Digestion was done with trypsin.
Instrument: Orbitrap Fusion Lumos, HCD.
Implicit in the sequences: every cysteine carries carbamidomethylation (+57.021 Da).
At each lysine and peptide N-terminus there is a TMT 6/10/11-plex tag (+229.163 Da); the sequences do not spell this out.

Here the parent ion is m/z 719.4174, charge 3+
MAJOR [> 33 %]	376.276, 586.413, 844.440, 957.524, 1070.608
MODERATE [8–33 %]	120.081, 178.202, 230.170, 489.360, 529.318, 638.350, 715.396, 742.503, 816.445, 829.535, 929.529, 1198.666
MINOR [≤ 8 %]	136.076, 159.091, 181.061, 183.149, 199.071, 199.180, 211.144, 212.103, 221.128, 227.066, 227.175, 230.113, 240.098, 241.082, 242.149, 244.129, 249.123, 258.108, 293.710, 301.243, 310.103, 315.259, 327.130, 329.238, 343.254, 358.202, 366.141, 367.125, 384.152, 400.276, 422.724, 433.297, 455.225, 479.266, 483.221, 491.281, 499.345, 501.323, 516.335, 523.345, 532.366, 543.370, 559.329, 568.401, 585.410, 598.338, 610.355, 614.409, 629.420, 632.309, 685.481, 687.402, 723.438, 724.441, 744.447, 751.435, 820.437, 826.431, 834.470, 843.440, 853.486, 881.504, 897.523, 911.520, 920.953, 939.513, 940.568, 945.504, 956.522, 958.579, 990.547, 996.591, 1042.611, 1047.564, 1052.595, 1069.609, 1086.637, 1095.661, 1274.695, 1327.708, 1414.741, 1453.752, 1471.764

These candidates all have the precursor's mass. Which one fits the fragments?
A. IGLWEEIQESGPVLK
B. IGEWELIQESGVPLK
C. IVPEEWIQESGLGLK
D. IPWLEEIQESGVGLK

B; IGEWELIQESGVPLK. The number of matched b and y ions is 15 for A, 20 for B, 3 for C and 3 for D.

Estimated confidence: 99%
Assigned peaks:
| m/z | ion |
|---|---|
| 376.276 | y1 +K |
| 489.360 | y2 +L |
| 586.413 | y3 +P |
| 293.710 | y3^2 |
| 685.481 | y4 +V |
| 742.503 | y5 +G |
| 829.535 | y6 +S |
| 958.579 | y7 +E |
| 1086.637 | y8 +Q |
| 343.254 | b1 +I |
| 400.276 | b2 +G |
| 529.318 | b3 +E |
| 715.396 | b4 +W |
| 844.440 | b5 +E |
| 957.524 | b6 +L |
| 1070.608 | b7 +I |
| 1198.666 | b8 +Q |
| 1327.708 | b9 +E |
| 1414.741 | b10 +S |
| 1471.764 | b11 +G |
| 568.401 | y3-H2O |
| 940.568 | y7-H2O |
| 1069.609 | y8-NH3 |
| 826.431 | b5-H2O |
| 939.513 | b6-H2O |
| 1052.595 | b7-H2O |
| 1453.752 | b11-H2O |
| 315.259 | a1 |
| 501.323 | a3 |
| 687.402 | a4 |
| 816.445 | a5 |
| 929.529 | a6 |
| 1042.611 | a7 |
| 183.149 | PL-CO internal |
| 199.180 | LI-CO internal |
| 211.144 | PL internal |
| 227.175 | LI internal |
| 230.113 | QE-CO internal |
| 240.098 | QE-H2O internal |
| 242.149 | IQ internal |
| 244.129 | SGV internal |
| 258.108 | QE internal |
| 159.091 | Imm-W |
| 230.170 | cleaved tag |